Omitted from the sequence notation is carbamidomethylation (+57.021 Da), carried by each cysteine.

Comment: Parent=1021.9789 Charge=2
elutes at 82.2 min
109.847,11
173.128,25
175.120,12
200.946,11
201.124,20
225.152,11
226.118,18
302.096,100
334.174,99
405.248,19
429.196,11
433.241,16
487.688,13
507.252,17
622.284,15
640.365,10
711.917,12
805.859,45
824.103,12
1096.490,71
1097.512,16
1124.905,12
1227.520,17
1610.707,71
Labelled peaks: 175.12 y1 +R, 507.25 y5, 622.28 y6 +N[Deamidated], 1096.49 y10, 1227.52 y11 +M, 1610.71 y15, 805.86 y15^2+, 334.17 b3 +YGI, 433.24 b4 +V, 405.25 a4, 226.12 internal PQ
Hits:
#1 YGIVPQSAMPETFN[Deamidated]SSASR (prob. 0.90)
Formula: C88H135N23O31S; Calculated mass: 2041.9415 Da; Matched intensity: 60%; Backbone bonds with an ion: 7 of 18; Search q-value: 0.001; From protein: Aminopeptidase (BSQ49_02740, A0A3S6QNL7); Location: 153-171; Protein's organism: Liquorilactobacillus hordei; Neutral mass: 2041.943 Da; Order not fixed by the main ion series: Y1-I3, P5-A8, P10-F13, S15-S18

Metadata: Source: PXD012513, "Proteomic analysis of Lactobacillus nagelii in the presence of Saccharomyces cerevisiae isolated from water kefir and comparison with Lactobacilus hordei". Recorded for this sample: organism: Liquorilactobacillus hordei; strain: TMW 1.1822; material: whole culture cells; treatment: none (single culture); time: 10 hour; medium: water kefir medium. The sample was digested using trypsin. The measurements used Q Exactive HF as the mass spectrometer and HCD for fragmentation.